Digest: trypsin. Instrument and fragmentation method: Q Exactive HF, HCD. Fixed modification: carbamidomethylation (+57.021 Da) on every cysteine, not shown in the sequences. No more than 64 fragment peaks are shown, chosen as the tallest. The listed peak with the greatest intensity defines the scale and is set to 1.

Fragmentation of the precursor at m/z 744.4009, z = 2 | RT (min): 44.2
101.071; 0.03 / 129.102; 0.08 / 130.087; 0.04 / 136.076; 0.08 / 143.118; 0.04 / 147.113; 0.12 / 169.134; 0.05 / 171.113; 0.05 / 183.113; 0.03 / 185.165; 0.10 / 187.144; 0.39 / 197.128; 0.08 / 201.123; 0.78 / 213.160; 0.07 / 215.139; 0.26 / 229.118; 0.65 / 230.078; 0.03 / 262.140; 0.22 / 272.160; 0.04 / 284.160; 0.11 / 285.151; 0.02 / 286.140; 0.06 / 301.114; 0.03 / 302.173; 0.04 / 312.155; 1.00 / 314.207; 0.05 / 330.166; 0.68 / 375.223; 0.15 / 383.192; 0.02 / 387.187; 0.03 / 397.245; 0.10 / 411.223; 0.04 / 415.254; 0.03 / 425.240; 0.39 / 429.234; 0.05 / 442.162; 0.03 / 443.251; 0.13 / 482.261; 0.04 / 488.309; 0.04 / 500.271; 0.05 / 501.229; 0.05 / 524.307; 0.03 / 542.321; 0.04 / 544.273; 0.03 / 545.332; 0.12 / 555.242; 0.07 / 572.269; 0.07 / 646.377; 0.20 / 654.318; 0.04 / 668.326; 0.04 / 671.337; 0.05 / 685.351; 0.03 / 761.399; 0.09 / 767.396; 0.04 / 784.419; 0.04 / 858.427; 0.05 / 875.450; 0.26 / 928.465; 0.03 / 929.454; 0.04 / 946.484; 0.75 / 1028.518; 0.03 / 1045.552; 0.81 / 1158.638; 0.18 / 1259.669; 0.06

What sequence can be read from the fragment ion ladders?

The neutral mass calculated from the precursor m/z 744.4009 and charge 2+ is 1486.787 Da.

y series, C-terminal end first, starting from the mass of water plus a proton (19.018):
y1 147.113: +128.095 = K
y2 262.140: +115.027 = D
y3 375.223: +113.083 = L/I
y4 488.309: +113.086 = L/I
y5 545.332: +57.023 = G
y6 646.377: +101.045 = T
y7 761.399: +115.022 = D
y8 875.450: +114.051 = N
y9 946.484: +71.034 = A
y10 1045.552: +99.068 = V
y11 1158.638: +113.086 = L/I
The whole peptide (MH+) lies 329.16 above the last y ion, matching a gap (residues unknown)

b ions in order from the N-terminus, measured from a proton (1.007):
b2 229.118: +228.111 = a gap that could be D + L/I, or E + V, or M + P
b3 330.166: +101.048 = T
b4 443.251: +113.085 = L/I
b5 542.321: +99.070 = V

These singly charged ions give only part of the sequence: {228.111}TLVANDTGLLDK. I and L are not distinguished.

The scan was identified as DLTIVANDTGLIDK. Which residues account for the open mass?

228.111 = DL (calculated 228.111)
Calculated mass 1486.788 Da; observed 1486.787 Da.

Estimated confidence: firm
Assignments:
* 129.102 = y_1-H2O
* 130.087 = y_1-NH3
* 143.118 = internal-VA-CO
* 147.113 = y_1
* 171.113 = internal-VA
* 185.165 = internal-IV-CO
* 187.144 = internal-LT-CO
* 197.128 = internal-LT-H2O
* 201.123 = a_2
* 213.160 = internal-IV
* 215.139 = internal-LT
* 229.118 = b_2
* 230.078 = internal-ND
* 262.140 = y_2
* 272.160 = internal-TGL
* 301.114 = internal-AND
* 302.173 = a_3
* 312.155 = b_3-H2O
* 314.207 = internal-TIV
* 330.166 = b_3
* 375.223 = y_3
* 387.187 = internal-DTGL
* 415.254 = a_4
* 425.240 = b_4-H2O
* 443.251 = b_4
* 488.309 = y_4
* 524.307 = b_5-H2O
* 542.321 = b_5
* 545.332 = y_5
* 646.377 = y_6
* 761.399 = y_7
* 858.427 = y_8-NH3
* 875.450 = y_8
* 928.465 = y_9-H2O
* 929.454 = y_9-NH3
* 946.484 = y_9
* 1028.518 = y_10-NH3
* 1045.552 = y_10
* 1158.638 = y_11